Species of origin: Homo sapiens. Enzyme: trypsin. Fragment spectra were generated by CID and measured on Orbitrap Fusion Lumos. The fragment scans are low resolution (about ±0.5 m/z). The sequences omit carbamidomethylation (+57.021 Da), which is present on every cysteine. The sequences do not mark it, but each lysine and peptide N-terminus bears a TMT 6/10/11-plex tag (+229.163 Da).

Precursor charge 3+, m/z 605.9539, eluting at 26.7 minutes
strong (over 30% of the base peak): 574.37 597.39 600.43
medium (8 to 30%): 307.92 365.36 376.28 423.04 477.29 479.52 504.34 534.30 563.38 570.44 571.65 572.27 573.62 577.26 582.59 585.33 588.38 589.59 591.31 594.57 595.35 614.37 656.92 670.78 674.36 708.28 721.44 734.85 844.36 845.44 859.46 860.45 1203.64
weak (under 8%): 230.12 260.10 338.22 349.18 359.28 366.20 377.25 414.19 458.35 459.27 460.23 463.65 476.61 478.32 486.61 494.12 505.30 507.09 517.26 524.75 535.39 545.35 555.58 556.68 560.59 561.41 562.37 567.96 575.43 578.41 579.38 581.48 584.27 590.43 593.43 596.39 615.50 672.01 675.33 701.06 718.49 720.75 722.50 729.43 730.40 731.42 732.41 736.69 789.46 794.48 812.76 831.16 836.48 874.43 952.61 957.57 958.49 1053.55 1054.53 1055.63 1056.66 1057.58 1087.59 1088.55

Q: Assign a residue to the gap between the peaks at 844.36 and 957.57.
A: Between the peaks lies a gap of 113.21, matching leucine or isoleucine (L/I), for which the residue mass is 113.08.

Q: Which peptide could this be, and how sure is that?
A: EWEGQIDDHQSSR, almost certain, 99%

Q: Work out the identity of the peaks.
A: y3+ +SSR = 349.18; y4+ +Q = 477.29; y5+ +H = 614.37; y5++ = 307.92; y6++ +D = 365.36; y7+ +D = 844.36; y7++ = 423.04; y8+ +I = 957.57; y8++ = 479.52; y10++ +GQ = 571.65; b1+ +E = 359.28; b2+ +W = 545.35; b3+ +E = 674.36; b4+ +G = 731.42; b5+ +Q = 859.46; b7+ +ID = 1087.59; b9++ +DH = 670.78; y5-NH3+ = 597.39; y9-H2O++ = 534.30; prec-H2O+++ = 600.43; y4+ M+1 = 478.32; b3+ M+1 = 675.33

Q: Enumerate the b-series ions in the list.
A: b1, b2, b3, b4, b5, b7 and b9.

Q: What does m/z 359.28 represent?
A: m/z 359.28, ion b1+, the first residue (E), charge 1+.

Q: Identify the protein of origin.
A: Interleukin-1 receptor-associated kinase 1-binding protein 1 (IRAK1BP1, Q5VVH5), residues 210 to 222.

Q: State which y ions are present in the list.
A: y3, y4, y5, y6, y7, y8 and y10.